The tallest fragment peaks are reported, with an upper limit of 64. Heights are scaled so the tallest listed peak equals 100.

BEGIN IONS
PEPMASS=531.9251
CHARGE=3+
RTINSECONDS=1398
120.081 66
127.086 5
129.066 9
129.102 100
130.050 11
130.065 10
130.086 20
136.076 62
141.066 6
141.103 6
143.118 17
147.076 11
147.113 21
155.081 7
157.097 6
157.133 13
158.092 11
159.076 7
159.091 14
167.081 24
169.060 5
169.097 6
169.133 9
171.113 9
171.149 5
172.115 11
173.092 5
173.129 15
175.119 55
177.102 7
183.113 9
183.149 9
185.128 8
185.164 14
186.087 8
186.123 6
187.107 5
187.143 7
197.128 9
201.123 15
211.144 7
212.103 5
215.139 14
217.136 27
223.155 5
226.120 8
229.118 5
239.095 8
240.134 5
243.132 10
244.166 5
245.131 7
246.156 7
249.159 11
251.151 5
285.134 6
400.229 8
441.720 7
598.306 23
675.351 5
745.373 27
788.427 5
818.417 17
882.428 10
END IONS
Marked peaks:
175.119: y1 +R
598.306: y5
745.373: y6 +F
882.428: y7 +H
441.720: y7 2+
158.092: y1-NH3
120.081: imm. F
Best match: [-17.0265]-QMLEAGVHFGHQTR (fairly high)
Mods: cyclisation to pyroglutamate on the N-terminus
Monoisotopic mass: 1592.7518 Da
Precursor error: +1.1 ppm
Share of listed intensity explained: 23%
Bonds covered: 4 of 13
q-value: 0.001
Precursor neutral mass: 1592.753 Da

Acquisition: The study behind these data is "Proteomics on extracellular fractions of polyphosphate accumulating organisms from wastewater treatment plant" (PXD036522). The sample: organism: polyphosphate accumulating organism enrichment (Ca. Accumulibacter, Dechloromonas); material: extracellular polymeric substances of enrichment biomass; treatment: 13C-acetate labelling; medium: mineral medium with acetate and yeast extract; setting: anaerobic-aerobic sequencing batch reactor, end of aerobic phase; extract: alkaline EPS extraction (0.1 M NaOH, 80 °C). The enzyme used for digestion was trypsin. Data were collected with HCD fragmentation on Q Exactive.